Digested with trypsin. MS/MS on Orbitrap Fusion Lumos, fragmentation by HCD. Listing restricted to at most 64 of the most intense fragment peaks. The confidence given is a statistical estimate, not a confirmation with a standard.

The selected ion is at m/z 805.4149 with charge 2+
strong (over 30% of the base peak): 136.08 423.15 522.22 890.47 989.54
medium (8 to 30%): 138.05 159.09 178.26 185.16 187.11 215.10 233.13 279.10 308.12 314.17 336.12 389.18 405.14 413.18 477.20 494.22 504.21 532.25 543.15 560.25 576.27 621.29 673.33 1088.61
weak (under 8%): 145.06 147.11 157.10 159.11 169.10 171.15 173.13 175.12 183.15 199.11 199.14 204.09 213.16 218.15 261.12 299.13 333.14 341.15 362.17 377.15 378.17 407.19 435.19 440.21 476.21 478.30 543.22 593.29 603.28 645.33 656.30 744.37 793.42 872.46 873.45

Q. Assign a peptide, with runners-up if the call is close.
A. SGYDVVVPSNNFLAK
Est. probability: 0.99

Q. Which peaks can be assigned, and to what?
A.
890.47 y8
423.15 b4
136.08 imm. Y
989.54 y9
522.22 b5
494.22 a5
1088.61 y10
279.10 YD internal
560.25 PSNNF internal
504.21 b5-H2O
621.29 b6
187.11 DV-CO internal
405.14 b4-H2O
413.18 PSNN internal
308.12 b3
336.12 GYD internal
215.10 DV internal
314.17 DVV internal
673.33 PSNNFL internal
603.28 b6-H2O
199.14 VV internal
593.29 a6
378.17 YDV internal
147.11 y1
145.06 b2
478.30 y4
171.15 VV-CO internal
218.15 y2
873.45 y8-NH3
435.19 GYDV internal
793.42 y7
872.46 y8-H2O
299.13 PSN internal